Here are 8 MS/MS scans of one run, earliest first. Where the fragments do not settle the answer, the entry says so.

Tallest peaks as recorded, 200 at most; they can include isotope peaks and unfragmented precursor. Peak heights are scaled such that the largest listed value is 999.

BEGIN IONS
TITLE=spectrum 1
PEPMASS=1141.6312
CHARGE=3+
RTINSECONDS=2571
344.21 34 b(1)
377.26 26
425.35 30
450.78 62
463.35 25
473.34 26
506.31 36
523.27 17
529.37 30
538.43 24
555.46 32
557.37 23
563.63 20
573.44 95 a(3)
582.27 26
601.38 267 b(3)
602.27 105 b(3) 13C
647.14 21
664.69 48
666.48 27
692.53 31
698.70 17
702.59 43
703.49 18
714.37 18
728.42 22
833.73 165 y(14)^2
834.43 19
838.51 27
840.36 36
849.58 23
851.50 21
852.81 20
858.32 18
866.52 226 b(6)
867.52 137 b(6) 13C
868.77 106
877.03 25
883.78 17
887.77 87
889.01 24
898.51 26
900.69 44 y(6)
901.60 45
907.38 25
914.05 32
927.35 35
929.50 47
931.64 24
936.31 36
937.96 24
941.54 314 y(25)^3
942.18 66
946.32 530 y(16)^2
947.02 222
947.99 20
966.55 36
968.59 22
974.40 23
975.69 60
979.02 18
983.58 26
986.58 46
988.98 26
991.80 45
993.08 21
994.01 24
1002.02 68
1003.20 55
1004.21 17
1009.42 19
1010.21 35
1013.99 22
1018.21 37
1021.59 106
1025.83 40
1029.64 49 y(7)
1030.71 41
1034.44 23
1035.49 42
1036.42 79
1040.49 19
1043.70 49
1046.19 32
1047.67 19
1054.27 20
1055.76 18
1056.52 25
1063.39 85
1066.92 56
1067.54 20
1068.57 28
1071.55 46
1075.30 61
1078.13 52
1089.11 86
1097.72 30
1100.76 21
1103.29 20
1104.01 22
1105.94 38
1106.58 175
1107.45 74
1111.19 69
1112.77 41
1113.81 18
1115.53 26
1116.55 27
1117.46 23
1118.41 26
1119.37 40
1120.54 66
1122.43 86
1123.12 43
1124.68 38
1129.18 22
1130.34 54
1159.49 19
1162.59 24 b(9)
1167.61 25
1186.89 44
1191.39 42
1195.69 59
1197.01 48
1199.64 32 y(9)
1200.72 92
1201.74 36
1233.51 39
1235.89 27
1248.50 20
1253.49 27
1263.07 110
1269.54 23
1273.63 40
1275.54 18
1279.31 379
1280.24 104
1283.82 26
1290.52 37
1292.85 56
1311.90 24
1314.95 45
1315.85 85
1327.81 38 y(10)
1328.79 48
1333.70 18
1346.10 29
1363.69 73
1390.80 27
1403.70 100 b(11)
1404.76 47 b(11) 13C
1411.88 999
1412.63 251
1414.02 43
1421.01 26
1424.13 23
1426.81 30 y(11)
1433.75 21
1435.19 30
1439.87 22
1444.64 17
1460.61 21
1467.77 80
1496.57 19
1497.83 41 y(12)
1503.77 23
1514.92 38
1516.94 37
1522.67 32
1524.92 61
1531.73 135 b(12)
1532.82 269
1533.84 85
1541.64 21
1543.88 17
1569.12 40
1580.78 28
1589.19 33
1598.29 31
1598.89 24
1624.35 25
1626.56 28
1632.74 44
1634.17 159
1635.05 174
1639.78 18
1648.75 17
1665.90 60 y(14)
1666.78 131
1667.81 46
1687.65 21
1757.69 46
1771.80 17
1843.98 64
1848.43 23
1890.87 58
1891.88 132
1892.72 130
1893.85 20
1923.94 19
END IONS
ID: (tmt)-NQEPPAPAQQLQPQPAAVQGLEPARAEK(tmt) via the M+1 peak (low, 60%) / (tmt)-NQEPPAPAQQLQPQ(deam)PAAVQGLEPARAEK(tmt) (very low, 10%) / (tmt)-NQEPPAPAQQLQ(deam)PQPAAVQGLEPARAEK(tmt) (very low, 5%)
The extra dalton could be deamidation or an isotope peak.
Neutral mass: 3421.872 Da (M+1 peak)

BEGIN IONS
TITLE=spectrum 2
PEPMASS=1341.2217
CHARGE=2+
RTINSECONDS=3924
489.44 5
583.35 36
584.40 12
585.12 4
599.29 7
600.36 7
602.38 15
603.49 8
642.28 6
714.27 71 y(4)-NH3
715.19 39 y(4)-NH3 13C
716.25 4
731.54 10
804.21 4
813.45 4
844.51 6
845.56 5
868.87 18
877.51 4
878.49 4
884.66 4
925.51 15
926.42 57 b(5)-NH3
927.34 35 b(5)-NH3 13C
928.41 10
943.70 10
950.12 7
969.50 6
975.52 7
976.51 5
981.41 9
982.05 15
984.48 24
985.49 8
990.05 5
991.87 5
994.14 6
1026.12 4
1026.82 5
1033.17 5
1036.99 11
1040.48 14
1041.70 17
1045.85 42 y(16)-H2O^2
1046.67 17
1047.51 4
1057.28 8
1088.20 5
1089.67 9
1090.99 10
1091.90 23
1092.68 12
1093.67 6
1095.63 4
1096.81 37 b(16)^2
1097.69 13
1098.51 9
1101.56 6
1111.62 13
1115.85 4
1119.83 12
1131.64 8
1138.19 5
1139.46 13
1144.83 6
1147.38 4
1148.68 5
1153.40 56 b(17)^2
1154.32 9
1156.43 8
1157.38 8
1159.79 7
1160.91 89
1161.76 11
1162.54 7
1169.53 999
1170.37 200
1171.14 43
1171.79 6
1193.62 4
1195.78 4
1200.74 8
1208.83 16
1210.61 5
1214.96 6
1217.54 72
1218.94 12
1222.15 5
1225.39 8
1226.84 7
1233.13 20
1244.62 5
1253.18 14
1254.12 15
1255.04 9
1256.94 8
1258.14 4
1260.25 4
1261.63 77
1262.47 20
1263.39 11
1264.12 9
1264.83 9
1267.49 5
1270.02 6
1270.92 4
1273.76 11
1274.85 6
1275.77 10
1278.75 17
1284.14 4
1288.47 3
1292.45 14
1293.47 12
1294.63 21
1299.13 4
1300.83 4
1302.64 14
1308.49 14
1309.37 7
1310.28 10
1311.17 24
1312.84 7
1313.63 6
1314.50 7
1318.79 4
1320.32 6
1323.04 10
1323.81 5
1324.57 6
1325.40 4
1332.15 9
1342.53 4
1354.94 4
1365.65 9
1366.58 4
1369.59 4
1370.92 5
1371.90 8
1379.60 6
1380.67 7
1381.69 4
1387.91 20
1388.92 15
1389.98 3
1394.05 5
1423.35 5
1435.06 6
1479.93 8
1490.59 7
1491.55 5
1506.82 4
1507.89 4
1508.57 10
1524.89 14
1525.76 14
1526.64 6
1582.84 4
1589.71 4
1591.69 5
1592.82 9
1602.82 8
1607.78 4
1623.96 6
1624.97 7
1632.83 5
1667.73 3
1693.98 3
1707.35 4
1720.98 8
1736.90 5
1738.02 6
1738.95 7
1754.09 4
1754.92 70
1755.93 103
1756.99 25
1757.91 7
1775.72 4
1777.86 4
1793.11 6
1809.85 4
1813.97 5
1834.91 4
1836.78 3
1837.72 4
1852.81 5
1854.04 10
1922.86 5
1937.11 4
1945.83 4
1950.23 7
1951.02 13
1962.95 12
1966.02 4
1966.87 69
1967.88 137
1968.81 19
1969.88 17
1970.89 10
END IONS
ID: (tmt)-C(nem)DVRDPDMVHNTVLELIK(tmt) via the M+1 peak (low, 60%)
Neutral mass: 2680.429 Da (M+1 peak)

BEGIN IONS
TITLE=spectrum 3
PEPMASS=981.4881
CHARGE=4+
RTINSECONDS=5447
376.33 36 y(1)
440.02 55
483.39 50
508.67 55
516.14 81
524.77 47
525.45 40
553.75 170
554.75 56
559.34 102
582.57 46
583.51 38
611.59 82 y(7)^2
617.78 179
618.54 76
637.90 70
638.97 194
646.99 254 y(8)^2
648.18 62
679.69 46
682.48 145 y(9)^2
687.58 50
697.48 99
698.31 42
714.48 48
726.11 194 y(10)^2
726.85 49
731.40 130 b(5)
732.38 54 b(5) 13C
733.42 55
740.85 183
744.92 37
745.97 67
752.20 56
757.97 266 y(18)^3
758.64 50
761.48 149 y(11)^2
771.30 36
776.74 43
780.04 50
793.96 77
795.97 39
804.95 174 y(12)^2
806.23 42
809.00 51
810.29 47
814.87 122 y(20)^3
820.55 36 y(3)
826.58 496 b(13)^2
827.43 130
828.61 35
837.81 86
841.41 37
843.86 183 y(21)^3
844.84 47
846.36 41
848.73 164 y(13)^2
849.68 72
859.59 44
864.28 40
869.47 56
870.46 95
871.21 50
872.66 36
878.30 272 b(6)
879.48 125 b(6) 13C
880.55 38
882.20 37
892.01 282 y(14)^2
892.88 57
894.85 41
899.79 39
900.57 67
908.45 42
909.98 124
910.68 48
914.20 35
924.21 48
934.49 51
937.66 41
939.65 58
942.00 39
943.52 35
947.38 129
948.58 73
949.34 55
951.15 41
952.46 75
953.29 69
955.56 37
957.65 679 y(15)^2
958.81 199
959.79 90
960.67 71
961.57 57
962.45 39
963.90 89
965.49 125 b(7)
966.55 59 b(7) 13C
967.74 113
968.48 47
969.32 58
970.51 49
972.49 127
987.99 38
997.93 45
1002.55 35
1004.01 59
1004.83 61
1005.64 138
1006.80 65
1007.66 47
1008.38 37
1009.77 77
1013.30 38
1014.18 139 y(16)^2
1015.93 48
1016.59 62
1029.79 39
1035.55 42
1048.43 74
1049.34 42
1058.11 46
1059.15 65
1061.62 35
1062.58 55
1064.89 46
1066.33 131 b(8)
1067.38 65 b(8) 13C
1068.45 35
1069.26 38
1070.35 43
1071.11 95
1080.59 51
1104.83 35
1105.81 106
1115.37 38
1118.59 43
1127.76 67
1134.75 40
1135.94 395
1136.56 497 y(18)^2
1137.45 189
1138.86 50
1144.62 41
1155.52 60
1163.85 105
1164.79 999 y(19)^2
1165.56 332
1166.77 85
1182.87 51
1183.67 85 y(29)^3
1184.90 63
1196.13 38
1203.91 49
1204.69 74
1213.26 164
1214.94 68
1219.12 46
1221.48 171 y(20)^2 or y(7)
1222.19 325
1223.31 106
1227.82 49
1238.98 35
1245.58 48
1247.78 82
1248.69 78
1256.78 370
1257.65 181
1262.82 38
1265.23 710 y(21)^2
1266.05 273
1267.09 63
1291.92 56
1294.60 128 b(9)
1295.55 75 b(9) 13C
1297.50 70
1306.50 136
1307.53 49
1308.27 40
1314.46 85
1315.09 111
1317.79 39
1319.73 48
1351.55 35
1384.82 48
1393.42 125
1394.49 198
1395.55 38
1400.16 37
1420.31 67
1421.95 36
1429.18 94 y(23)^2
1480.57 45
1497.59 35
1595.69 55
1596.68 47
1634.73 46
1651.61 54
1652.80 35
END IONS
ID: (tmt)-GSDELFSTC(nem)VSNGPFIMSSSASAAN(deam)GNDSK(tmt)K(tmt) via the M+1 peak (moderate, 80%) / (tmt)-GSDELFSTC(nem)VSNGPFIMSSSASAANGN(deam)DSK(tmt)K(tmt) via the M+1 peak (very low, 5%)
Protein's organism: Mus musculus; Neutral mass: 3921.923 Da (M+1 peak)

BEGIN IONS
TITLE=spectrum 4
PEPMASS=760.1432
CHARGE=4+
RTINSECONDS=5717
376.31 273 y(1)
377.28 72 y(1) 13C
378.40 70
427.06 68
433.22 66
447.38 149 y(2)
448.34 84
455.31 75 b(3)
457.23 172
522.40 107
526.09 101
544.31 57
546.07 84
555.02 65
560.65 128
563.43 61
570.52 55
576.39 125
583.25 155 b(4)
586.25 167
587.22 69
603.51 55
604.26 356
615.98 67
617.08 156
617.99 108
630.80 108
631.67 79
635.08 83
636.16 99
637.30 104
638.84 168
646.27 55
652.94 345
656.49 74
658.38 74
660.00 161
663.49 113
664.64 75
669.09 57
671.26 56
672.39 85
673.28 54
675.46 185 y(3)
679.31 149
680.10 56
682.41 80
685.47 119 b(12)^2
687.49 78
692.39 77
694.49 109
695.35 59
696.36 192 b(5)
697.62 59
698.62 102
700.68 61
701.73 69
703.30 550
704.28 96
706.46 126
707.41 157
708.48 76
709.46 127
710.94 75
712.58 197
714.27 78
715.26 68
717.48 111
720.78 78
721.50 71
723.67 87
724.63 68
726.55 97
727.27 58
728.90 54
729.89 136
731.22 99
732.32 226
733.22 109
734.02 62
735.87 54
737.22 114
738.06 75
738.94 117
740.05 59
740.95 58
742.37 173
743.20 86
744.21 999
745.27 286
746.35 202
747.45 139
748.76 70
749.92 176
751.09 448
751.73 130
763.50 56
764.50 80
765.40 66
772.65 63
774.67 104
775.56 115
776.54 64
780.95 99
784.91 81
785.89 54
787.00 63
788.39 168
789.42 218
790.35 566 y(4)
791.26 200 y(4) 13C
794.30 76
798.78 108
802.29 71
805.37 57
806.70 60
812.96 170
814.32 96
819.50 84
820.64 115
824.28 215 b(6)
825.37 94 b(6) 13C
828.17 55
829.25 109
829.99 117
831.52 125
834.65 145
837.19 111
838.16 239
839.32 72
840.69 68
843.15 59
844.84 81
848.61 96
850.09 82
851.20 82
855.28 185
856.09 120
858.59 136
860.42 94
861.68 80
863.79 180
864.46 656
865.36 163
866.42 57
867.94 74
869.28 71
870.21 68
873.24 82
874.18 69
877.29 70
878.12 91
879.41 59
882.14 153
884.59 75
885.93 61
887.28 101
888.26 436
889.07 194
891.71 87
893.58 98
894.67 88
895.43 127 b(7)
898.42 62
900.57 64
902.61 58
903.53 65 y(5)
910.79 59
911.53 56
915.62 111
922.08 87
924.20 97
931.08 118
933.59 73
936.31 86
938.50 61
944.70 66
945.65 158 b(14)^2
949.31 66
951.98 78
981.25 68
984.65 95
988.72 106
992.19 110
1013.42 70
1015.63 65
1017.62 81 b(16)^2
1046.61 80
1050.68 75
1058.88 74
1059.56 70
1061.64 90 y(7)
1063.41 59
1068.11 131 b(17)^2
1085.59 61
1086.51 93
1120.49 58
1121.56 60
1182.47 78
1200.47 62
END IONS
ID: C(nem)LLQIQASSGENK(tmt)YSGTLDC(nem)AK(tmt) (very high, 99%)
PTMs: N-ethylmaleimide on C1, a TMT 6/10/11-plex tag on K13, N-ethylmaleimide on C20 and a TMT 6/10/11-plex tag on K22; Molecular formula: C125[13C]8H215N31[15N]2O43S2; Calculated monoisotopic mass: 3036.5302 Da; Protein's organism: Mus musculus; Neutral mass: 3036.544 Da

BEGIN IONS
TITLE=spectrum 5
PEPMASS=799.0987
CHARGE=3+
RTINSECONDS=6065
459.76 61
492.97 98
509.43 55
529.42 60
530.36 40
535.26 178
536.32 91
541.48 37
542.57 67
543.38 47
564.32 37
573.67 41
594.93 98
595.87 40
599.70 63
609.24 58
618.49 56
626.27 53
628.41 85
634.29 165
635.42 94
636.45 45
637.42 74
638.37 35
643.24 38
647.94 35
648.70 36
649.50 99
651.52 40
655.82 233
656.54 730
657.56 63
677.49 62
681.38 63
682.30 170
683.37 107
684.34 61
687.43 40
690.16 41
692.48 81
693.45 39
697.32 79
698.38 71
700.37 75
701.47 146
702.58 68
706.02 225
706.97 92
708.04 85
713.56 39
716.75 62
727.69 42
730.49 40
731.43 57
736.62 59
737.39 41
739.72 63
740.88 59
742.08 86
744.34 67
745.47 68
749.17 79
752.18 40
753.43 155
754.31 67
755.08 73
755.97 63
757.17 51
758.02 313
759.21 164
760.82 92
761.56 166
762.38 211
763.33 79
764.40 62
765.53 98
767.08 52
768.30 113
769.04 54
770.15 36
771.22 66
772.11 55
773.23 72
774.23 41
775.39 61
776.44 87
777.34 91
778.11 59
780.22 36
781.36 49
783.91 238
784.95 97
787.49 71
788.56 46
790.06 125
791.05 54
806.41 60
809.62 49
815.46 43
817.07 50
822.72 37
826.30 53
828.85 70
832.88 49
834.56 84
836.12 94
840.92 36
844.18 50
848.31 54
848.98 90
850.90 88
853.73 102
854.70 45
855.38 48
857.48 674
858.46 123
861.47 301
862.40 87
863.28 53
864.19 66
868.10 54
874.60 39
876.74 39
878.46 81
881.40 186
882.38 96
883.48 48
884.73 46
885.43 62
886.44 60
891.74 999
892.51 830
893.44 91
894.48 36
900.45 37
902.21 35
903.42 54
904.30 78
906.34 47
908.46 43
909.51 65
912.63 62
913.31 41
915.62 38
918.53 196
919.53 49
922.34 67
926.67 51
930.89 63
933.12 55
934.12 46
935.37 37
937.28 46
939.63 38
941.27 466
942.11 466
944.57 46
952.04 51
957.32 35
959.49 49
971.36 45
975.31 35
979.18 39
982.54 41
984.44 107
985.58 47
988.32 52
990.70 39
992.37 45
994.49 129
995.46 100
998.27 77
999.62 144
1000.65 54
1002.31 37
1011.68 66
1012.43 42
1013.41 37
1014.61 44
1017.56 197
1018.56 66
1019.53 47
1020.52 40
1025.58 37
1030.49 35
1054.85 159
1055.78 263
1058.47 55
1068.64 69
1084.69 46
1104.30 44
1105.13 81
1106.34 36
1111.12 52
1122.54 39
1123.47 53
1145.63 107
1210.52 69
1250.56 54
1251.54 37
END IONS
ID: unidentified
Neutral mass: 2394.274 Da

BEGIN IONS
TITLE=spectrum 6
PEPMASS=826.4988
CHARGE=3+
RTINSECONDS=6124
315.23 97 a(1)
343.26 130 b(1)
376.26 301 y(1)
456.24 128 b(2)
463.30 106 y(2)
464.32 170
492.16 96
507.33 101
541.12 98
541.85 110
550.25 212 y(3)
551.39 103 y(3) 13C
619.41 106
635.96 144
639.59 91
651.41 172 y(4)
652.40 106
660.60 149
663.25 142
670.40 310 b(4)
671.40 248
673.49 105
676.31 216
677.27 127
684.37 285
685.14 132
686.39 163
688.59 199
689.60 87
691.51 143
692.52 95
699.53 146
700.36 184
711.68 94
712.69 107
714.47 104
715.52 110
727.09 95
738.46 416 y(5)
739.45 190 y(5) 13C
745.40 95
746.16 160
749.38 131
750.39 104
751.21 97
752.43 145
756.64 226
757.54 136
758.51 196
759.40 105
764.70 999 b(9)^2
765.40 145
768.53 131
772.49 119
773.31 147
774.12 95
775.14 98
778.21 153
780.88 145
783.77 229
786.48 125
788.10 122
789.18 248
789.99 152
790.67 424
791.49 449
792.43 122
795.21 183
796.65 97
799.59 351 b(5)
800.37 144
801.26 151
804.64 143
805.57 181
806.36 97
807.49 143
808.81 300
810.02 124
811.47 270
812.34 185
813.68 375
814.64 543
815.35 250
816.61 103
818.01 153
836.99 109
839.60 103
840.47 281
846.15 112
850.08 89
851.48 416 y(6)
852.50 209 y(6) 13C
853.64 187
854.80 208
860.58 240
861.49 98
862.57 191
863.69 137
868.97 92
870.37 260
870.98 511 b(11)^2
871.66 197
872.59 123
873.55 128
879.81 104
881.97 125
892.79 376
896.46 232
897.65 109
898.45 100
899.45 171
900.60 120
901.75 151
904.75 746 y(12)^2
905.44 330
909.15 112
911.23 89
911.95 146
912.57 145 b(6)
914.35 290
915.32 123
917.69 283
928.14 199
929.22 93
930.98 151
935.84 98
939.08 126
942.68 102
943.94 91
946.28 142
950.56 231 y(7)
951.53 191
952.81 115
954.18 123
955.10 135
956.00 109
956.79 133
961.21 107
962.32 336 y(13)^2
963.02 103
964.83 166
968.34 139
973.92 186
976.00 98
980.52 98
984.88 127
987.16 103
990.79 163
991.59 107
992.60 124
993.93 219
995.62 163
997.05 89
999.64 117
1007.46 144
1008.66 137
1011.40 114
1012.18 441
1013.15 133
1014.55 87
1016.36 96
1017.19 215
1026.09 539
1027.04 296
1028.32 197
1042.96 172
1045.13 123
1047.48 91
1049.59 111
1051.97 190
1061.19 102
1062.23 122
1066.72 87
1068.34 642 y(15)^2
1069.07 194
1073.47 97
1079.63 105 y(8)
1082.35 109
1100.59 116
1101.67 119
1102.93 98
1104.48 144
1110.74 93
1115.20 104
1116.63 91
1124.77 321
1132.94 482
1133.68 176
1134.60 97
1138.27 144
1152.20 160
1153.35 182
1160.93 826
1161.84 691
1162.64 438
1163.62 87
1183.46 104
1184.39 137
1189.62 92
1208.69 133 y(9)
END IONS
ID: (tmt)-IIVDELK(tmt)Q(deam)EVISTSSK(tmt) (high, 90%)
PTMs: a TMT 6/10/11-plex tag on the N-terminus, a TMT 6/10/11-plex tag on K7, deamidation on Q8 and a TMT 6/10/11-plex tag on K16; Molecular formula: C102[13C]12H196N21[15N]3O35; Calculated monoisotopic mass: 2476.4609 Da; Protein's organism: Mus musculus; Neutral mass: 2476.475 Da

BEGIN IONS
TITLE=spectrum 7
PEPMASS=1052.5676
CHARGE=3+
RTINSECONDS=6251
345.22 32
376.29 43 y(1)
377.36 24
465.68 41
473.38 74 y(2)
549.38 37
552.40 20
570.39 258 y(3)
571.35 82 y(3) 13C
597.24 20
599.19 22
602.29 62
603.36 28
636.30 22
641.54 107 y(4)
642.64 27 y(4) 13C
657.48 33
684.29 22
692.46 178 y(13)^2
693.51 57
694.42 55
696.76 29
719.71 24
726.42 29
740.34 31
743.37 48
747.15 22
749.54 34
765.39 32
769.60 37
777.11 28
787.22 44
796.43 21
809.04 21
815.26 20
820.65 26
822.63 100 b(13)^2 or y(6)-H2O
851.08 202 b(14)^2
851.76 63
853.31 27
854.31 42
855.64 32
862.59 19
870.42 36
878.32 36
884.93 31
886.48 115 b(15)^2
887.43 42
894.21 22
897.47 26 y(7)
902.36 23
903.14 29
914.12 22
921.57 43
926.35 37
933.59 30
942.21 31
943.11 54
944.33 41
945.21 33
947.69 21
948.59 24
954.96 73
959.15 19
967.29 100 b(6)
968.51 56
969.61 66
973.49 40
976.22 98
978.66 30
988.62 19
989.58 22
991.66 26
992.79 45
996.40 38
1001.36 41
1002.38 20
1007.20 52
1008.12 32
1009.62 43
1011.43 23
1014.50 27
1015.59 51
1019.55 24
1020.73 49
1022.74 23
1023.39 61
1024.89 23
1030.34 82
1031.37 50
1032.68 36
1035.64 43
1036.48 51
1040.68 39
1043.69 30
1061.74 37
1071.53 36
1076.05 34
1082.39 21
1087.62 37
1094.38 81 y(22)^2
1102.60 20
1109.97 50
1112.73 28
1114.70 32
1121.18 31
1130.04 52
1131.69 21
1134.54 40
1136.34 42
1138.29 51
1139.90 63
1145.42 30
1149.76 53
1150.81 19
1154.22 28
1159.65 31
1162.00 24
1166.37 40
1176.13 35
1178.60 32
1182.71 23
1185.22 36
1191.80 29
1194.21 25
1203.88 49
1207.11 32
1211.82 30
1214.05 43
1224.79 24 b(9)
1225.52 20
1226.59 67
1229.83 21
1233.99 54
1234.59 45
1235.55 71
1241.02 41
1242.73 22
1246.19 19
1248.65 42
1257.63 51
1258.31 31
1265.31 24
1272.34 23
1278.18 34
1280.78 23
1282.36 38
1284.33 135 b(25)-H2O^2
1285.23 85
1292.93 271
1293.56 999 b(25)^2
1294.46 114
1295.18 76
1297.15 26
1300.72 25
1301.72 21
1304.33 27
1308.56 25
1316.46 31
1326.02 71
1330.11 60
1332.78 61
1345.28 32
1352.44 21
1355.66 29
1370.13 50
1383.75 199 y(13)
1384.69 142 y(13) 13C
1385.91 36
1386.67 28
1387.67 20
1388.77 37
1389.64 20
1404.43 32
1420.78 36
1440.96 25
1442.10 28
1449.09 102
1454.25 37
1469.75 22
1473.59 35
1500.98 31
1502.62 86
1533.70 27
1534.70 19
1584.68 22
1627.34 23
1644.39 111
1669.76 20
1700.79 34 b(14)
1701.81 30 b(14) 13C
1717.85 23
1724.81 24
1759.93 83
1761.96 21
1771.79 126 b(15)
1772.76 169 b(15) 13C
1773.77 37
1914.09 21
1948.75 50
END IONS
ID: (tmt)-VC(nem)SPIISGLYQGAGAPGAGGFGAQAPPK(tmt) via the M+1 peak (high, 90%)
PTMs: a TMT 6/10/11-plex tag on the N-terminus, N-ethylmaleimide on C2 and a TMT 6/10/11-plex tag on K28; Molecular formula: C137[13C]8H226N34[15N]2O40S; Calculated monoisotopic mass: 3153.6687 Da; Neutral mass: 3154.681 Da (M+1 peak)

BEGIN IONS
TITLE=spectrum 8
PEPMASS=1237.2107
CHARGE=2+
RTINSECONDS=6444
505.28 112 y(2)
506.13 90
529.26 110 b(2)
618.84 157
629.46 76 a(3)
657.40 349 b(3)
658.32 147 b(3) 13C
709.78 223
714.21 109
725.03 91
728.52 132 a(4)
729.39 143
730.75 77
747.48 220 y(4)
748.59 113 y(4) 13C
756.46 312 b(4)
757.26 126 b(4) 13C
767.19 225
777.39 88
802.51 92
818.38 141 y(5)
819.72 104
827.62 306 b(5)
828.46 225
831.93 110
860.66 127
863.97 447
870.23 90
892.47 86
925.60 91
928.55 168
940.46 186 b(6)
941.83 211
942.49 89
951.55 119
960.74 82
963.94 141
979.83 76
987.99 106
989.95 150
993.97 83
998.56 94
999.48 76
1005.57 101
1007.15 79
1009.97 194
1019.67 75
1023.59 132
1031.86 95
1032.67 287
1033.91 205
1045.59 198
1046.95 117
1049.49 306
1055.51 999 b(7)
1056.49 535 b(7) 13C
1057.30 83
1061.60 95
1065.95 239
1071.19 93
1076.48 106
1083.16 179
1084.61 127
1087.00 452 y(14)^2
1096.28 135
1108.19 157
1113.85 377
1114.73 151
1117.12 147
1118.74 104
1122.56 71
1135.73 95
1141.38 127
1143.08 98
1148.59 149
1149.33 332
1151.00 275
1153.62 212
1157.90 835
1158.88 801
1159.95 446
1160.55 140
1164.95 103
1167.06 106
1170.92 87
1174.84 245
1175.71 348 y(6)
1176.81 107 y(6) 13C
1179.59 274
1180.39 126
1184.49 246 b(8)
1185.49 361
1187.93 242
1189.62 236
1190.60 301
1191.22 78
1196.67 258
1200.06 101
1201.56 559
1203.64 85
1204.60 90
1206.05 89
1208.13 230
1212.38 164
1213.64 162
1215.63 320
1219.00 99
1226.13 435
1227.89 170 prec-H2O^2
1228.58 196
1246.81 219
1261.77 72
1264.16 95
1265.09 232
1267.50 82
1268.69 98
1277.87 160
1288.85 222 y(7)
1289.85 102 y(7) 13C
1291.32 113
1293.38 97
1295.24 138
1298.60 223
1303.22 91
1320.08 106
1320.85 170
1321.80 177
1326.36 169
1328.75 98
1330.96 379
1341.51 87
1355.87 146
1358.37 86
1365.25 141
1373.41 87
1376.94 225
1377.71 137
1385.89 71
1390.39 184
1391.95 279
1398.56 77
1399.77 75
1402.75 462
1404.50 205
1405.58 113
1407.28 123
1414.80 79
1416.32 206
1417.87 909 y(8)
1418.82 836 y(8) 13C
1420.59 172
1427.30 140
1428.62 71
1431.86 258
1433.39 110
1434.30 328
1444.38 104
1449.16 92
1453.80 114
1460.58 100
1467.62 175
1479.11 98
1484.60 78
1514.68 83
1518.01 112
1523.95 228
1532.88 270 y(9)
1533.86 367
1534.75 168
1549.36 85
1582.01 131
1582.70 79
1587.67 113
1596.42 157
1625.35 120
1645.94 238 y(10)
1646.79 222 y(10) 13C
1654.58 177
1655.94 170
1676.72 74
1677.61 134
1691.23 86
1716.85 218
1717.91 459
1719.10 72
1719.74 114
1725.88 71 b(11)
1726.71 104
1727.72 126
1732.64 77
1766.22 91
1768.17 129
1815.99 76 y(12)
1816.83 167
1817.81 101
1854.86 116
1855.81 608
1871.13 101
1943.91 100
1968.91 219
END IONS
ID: (tmt)-AC(nem)QVALDEIK(tmt)AELEK(tmt) via the M+1 peak (moderate, 75%) / (tmt)-AC(nem)Q(deam)VALDEIK(tmt)AELEK(tmt) (very low, 20%)
The extra dalton could be deamidation or an isotope peak.
Protein's organism: Mus musculus; Neutral mass: 2472.407 Da (M+1 peak)

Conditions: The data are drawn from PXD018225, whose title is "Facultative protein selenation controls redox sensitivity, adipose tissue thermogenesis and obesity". Sample: Mus musculus. Enzyme used for proteolysis: trypsin. Spectra were acquired by CID fragmentation; the instrument was LTQ Orbitrap Velos. Low-resolution MS/MS; allow 0.5 m/z on fragment masses.